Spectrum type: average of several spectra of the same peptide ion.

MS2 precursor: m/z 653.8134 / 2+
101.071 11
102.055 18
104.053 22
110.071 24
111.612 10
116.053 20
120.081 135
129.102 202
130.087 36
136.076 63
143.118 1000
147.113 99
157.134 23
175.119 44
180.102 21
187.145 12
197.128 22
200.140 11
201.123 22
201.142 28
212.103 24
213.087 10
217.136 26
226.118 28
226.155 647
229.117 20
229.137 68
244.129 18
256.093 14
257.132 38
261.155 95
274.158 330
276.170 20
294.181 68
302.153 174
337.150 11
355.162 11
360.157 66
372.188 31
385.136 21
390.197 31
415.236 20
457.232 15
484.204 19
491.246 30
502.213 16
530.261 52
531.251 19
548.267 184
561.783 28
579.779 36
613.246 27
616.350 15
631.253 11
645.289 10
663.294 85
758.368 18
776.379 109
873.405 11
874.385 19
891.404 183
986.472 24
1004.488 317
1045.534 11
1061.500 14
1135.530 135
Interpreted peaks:
y1 +K 147.11
y2 +N 261.16
y3 +E 390.20
y4 +T 491.25
y5 +G 548.27
y6 +D 663.29
y7 +L 776.38
y8 +D 891.40
y9 +I 1004.49
y10 +M 1135.53
b4 531.25
y1-H2O 129.10
y1-NH3 130.09
y2-NH3 244.13
y3-H2O 372.19
y5-H2O 530.26
y7-H2O 758.37
y8-NH3 874.39
y9-H2O 986.47
MID internal 360.16
IDLD internal 457.23
immonium E 102.06
immonium M 104.05
Possible sequences:
* (+58.01)-IMIDLDGTENK - near certain
Cleavages seen: 10 of 10

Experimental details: The sample was sourced from Escherichia coli. The fragments were produced by HCD.